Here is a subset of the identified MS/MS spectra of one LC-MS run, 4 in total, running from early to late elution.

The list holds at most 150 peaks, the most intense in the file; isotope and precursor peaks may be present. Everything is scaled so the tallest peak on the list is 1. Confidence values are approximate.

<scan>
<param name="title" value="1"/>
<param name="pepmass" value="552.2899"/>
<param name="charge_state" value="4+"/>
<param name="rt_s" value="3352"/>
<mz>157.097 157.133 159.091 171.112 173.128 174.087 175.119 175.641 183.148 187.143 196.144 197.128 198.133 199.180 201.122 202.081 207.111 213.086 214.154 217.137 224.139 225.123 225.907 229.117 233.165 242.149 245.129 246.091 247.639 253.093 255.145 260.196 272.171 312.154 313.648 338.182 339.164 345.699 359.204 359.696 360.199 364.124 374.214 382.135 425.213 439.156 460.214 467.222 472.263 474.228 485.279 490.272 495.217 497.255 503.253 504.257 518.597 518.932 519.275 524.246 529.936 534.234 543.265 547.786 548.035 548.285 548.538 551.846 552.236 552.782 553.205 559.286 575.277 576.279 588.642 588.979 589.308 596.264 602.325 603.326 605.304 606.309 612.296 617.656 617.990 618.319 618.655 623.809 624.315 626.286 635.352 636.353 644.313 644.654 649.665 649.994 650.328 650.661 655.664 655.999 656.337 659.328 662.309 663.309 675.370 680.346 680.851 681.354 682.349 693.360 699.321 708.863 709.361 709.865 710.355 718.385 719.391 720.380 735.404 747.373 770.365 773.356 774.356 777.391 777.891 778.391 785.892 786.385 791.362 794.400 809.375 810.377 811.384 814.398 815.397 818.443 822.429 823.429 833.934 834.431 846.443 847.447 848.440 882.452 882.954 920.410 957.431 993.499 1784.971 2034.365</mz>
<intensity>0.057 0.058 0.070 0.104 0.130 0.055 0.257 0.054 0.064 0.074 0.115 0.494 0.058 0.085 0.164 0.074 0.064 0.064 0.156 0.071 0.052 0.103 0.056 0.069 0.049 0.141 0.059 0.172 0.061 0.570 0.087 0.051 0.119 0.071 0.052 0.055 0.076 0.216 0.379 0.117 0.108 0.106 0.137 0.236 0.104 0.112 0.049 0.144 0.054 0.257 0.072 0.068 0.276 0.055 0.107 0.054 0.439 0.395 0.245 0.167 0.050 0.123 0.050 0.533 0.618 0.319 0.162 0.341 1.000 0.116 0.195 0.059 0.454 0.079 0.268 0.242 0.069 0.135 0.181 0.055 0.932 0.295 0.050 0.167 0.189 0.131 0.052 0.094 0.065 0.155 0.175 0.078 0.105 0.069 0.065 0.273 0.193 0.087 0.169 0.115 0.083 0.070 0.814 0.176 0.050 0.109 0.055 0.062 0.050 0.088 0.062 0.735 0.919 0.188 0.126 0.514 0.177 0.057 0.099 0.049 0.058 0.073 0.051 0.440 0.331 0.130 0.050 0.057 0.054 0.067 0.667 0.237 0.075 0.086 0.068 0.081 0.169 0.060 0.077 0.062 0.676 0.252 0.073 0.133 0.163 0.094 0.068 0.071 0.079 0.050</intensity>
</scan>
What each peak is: {"175.119": "y1 +R", "374.214": "y3 +AQ", "503.253": "y4 +E", "602.325": "y5 +V", "814.398": "y7 +PD", "559.286": "y9²⁺ +RF", "623.809": "y10²⁺ +E", "680.346": "y11²⁺ +L", "708.863": "y12²⁺ +G", "777.391": "y13²⁺ +H", "518.597": "y13³⁺", "833.934": "y14²⁺ +L", "882.452": "y15²⁺ +P", "588.642": "y15³⁺", "617.656": "y16³⁺ +S", "655.664": "y17³⁺ +N", "693.360": "y18³⁺ +L", "242.149": "b2 +QL", "224.139": "b2-H2O", "225.123": "b2-NH3", "338.182": "b3-H2O", "339.164": "b3-NH3", "425.213": "b4-H2O", "635.352": "b6-H2O", "794.400": "b14-NH3²⁺", "214.154": "a2", "547.786": "p-H2O⁴⁺", "548.035": "p-NH3⁴⁺", "312.154": "PDV internal", "504.257": "y4 M+1", "518.932": "y13³⁺ M+1", "548.285": "p-NH3⁴⁺ M+1", "548.538": "p-NH3⁴⁺ M+2", "588.979": "y15³⁺ M+1", "589.308": "y15³⁺ M+2", "603.326": "y5 M+1", "617.990": "y16³⁺ M+1", "618.319": "y16³⁺ M+2", "618.655": "y16³⁺ M+3", "624.315": "y10²⁺ M+1", "636.353": "b6-H2O M+1", "655.999": "y17³⁺ M+1", "656.337": "y17³⁺ M+2", "680.851": "y11²⁺ M+1", "681.354": "y11²⁺ M+2", "709.361": "y12²⁺ M+1", "709.865": "y12²⁺ M+2", "777.891": "y13²⁺ M+1", "778.391": "y13²⁺ M+2", "815.397": "y7 M+1", "834.431": "y14²⁺ M+1", "882.954": "y15²⁺ M+1"}
Candidate peptides: {"QLNSPLHGLERFPDVEAQR": "high"}
Formula: C96H152N30O30; Calculated monoisotopic mass: 2205.1291 Da; Mass error: +0.6 ppm; Matched intensity: 38%; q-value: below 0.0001; Organism: Homo sapiens
Likely also present: SRVFDLQFSTDSPR/3 at m/z 552.28, with y2 272.171, y3 359.204, y4 474.228, b4 490.272, y5 575.277, b5 605.304, y6 662.309, b6 718.385, y7 809.375, b7 846.443

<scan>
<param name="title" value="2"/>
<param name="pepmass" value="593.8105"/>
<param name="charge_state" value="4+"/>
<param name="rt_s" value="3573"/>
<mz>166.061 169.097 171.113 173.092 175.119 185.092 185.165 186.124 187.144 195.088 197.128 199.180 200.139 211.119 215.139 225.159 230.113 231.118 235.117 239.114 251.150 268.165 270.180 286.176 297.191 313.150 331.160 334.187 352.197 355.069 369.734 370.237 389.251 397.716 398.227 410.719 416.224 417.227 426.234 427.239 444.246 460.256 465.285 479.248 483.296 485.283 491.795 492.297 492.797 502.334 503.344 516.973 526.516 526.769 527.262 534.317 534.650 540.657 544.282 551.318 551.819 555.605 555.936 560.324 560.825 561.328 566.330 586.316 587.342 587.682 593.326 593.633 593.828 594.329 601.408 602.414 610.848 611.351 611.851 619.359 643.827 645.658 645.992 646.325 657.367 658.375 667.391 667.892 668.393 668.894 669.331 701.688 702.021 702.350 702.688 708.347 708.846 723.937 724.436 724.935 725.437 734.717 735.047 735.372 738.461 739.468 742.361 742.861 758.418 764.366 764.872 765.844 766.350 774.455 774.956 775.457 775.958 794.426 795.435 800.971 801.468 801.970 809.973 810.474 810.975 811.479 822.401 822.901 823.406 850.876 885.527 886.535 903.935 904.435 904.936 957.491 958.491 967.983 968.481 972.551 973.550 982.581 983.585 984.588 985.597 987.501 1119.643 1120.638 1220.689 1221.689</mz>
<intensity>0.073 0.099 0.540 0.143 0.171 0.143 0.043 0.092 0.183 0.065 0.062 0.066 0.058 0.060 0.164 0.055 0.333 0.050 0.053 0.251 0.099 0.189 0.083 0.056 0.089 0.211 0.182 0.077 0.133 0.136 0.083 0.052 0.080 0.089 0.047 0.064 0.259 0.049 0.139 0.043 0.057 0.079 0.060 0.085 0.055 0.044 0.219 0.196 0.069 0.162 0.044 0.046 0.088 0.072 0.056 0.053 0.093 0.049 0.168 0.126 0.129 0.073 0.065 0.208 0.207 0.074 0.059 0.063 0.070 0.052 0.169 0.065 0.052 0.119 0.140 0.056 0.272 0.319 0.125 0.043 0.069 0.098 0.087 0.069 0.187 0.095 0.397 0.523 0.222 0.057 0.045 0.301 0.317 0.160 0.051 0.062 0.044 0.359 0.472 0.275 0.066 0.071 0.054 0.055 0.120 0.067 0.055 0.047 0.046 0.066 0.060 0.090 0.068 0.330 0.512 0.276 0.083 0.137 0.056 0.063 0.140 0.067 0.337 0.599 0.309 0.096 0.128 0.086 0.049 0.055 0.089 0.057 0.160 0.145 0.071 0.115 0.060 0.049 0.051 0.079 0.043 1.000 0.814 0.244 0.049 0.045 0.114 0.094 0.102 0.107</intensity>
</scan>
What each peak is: {"175.119": "y1 +R", "416.224": "y4 +PSG", "544.282": "y5 +Q", "657.367": "y6 +L", "794.426": "y7 +H", "397.716": "y7²⁺", "957.491": "y8 +Y", "479.248": "y8²⁺", "586.316": "y10²⁺ +TI", "643.827": "y11²⁺ +D", "708.347": "y12²⁺ +E", "822.401": "y14²⁺ +LD", "903.935": "y15²⁺ +Y", "967.983": "y16²⁺ +K", "645.658": "y16³⁺", "669.331": "y17³⁺ +A", "701.688": "y18³⁺ +P", "526.516": "y18⁴⁺", "734.717": "y19³⁺ +V", "171.113": "b2 +AV", "270.180": "b3 +V", "527.262": "y5-NH3", "417.227": "y4 M+1", "526.769": "y18⁴⁺ M+1", "645.992": "y16³⁺ M+1", "646.325": "y16³⁺ M+2", "658.375": "y6 M+1", "702.021": "y18³⁺ M+1", "702.350": "y18³⁺ M+2", "702.688": "y18³⁺ M+3", "708.846": "y12²⁺ M+1", "735.047": "y19³⁺ M+1", "795.435": "y7 M+1", "822.901": "y14²⁺ M+1", "823.406": "y14²⁺ M+2", "904.435": "y15²⁺ M+1", "904.936": "y15²⁺ M+2", "958.491": "y8 M+1", "968.481": "y16²⁺ M+1"}
Candidate peptides: {"AVVPAKYLDEDTIYHLQPSGR": "high"}
Formula: C107H166N28O33; Calculated monoisotopic mass: 2371.2172 Da; Mass error: -1.8 ppm; Matched intensity: 22%; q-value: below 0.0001; Organism: Homo sapiens

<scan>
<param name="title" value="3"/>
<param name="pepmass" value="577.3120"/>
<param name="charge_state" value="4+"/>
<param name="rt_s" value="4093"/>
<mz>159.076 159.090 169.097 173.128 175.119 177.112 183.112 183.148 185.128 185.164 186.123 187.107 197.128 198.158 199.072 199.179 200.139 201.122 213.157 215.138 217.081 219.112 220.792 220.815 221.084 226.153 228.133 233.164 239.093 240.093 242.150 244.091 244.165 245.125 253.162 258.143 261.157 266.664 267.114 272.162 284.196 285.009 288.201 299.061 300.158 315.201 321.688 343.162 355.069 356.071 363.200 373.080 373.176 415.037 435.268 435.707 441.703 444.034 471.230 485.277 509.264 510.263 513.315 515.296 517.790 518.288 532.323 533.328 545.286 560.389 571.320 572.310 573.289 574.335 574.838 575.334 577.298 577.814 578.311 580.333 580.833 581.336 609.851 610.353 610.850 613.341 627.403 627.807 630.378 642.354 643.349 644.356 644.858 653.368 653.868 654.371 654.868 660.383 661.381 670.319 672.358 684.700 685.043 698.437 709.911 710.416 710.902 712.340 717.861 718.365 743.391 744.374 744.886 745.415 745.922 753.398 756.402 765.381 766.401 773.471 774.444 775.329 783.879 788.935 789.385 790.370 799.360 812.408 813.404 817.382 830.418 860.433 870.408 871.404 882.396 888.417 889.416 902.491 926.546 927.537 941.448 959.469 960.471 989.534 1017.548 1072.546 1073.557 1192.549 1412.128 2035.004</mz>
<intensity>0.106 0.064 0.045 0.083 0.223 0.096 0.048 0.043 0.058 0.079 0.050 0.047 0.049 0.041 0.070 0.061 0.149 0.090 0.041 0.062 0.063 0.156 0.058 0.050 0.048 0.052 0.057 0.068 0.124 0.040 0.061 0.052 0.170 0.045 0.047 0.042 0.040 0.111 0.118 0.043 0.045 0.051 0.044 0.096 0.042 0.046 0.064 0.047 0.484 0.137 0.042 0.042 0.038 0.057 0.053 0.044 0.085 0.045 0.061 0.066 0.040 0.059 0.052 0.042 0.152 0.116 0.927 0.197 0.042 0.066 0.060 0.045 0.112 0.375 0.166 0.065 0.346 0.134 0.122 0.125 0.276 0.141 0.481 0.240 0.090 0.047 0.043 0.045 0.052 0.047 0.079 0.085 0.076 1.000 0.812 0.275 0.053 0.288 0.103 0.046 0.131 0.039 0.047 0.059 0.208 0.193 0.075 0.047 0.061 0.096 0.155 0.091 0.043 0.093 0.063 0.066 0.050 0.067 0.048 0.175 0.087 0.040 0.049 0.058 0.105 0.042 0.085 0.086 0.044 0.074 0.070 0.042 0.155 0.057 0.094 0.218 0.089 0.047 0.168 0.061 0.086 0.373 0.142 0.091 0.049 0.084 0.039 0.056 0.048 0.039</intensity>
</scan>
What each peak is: {"175.119": "y1 +R", "363.200": "y3 +TS", "510.263": "y4 +F", "765.381": "y7 +SPA", "517.790": "y9²⁺ +LR", "574.335": "y10²⁺ +I", "609.851": "y11²⁺ +A", "653.368": "y12²⁺ +S", "709.911": "y13²⁺ +L", "745.415": "y14²⁺ +A", "788.935": "y15²⁺ +S", "261.157": "b2 +LF", "817.382": "b8", "888.417": "b9 +A", "245.125": "y2-NH3", "1017.548": "y9-NH3", "644.356": "y12-H2O²⁺", "712.340": "b7-H2O", "799.360": "b8-H2O", "870.408": "b9-H2O", "435.707": "b9-H2O²⁺", "233.164": "a2", "789.385": "a8", "272.162": "SAL internal", "518.288": "y9²⁺ M+1", "574.838": "y10²⁺ M+1", "575.334": "y10²⁺ M+2", "610.353": "y11²⁺ M+1", "610.850": "y11²⁺ M+2", "644.858": "y12-H2O²⁺ M+1", "653.868": "y12²⁺ M+1", "654.371": "y12²⁺ M+2", "654.868": "y12²⁺ M+3", "710.416": "y13²⁺ M+1", "745.922": "y14²⁺ M+1", "871.404": "b9-H2O M+1", "889.416": "b9 M+1"}
Candidate peptides: {"LFGHSSTSALSAILRSPAFTSR": "fairly high"}
Formula: C102H164N30O31; Calculated monoisotopic mass: 2305.2179 Da; Mass error: +0.4 ppm; Matched intensity: 37%; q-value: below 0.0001; Organism: Homo sapiens

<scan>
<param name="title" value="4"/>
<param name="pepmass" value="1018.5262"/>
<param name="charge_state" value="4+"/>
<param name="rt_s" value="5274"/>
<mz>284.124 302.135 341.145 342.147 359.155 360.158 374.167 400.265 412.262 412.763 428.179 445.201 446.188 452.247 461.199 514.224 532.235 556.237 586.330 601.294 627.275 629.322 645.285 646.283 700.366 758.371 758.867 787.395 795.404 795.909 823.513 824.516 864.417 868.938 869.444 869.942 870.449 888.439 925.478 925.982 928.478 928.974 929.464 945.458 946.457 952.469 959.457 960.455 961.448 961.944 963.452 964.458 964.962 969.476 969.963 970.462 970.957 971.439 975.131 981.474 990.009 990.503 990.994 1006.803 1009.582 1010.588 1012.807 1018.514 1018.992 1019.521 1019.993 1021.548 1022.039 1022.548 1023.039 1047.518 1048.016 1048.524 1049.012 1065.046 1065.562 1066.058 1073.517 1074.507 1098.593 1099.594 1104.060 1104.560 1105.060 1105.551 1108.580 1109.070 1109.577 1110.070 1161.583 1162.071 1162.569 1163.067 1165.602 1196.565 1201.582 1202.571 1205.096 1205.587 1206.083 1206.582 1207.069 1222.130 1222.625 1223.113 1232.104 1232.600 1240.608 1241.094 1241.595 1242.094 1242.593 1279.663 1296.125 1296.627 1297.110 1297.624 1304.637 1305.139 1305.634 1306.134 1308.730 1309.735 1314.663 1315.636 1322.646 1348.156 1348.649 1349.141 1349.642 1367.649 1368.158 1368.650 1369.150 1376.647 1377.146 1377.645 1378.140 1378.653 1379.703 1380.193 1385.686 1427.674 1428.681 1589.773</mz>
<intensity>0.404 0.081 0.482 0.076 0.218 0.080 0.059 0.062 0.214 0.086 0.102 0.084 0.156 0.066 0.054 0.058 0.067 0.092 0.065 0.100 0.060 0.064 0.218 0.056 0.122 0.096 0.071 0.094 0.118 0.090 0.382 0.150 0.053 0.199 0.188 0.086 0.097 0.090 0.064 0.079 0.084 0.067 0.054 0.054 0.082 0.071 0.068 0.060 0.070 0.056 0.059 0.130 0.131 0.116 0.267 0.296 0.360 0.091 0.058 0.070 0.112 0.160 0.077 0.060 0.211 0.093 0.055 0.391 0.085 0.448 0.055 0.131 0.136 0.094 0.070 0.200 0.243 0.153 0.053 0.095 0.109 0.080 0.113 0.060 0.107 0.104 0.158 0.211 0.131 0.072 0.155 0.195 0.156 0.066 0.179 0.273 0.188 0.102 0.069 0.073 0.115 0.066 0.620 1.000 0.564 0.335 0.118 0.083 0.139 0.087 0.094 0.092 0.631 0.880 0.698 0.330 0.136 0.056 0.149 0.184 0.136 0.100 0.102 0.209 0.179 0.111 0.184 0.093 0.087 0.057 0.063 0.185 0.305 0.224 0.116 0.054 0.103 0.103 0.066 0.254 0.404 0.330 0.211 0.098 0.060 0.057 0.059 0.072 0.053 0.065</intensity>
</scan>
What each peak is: {"1098.593": "y11", "1308.730": "y13 +PL", "1021.548": "y19²⁺", "1065.046": "y20²⁺ +S", "1108.580": "y21²⁺ +S", "1222.130": "y23²⁺ +NL", "629.322": "b5", "700.366": "b6 +A", "787.395": "b7 +S", "888.439": "b8 +T", "945.458": "b9 +G", "1073.517": "b10 +Q", "1201.582": "b11 +Q", "601.294": "b11²⁺", "1314.663": "b12 +L", "758.371": "b14²⁺ +NS", "928.478": "b17²⁺ +LNL", "758.867": "b14²⁺ M+1", "928.974": "b17²⁺ M+1", "1099.594": "y11 M+1", "1222.625": "y23²⁺ M+1", "1309.735": "y13 M+1"}
Candidate peptides: {"RLETEASTGQQLNSLNLSSPFDLNFPLPGEKGPACLVK": "fairly high"}
Formula: C179H288N48O58S; Calculated monoisotopic mass: 4070.0783 Da; Mass error: -0.6 ppm; Matched intensity: 10%; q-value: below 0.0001; Organism: Homo sapiens

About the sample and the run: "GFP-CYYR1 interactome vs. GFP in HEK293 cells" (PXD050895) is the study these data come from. The sample originates from Homo sapiens. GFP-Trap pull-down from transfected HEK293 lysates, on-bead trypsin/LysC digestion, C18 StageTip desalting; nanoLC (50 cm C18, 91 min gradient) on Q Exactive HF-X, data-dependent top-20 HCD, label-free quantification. Recorded for this sample: strain: HEK293; material: cell lysate; extract: GFP-Trap affinity pull-down. Protease for the digest: trypsin. The instrument was Q Exactive HF-X, and the fragmentation method was HCD.